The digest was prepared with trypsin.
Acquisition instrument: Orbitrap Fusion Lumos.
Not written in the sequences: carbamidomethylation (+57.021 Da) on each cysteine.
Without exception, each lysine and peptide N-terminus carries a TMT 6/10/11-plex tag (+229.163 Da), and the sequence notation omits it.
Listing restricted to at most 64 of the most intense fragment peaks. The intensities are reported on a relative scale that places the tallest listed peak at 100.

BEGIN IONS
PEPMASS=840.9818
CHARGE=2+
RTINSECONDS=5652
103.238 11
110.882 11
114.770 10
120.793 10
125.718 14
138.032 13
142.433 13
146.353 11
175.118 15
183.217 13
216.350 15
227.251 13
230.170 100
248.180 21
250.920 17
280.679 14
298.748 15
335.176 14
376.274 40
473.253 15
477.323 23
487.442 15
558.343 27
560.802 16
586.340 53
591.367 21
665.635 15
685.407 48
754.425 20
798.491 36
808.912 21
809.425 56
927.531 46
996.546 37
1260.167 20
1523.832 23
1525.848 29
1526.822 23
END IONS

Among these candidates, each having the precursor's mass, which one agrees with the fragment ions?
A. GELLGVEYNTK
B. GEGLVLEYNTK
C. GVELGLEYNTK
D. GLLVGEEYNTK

Best fit: B
Series b and y, matched ions: 6 for A, 10 for B, 8 for C and 6 for D.

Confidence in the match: 99%
Identified fragments: 230.170 cleaved tag; 586.340 b4; 685.407 b5; 927.531 b7; 376.274 y1; 996.546 y6; 798.491 b6; 558.343 a4; 477.323 y2; 591.367 y3; 754.425 y4; 473.253 b3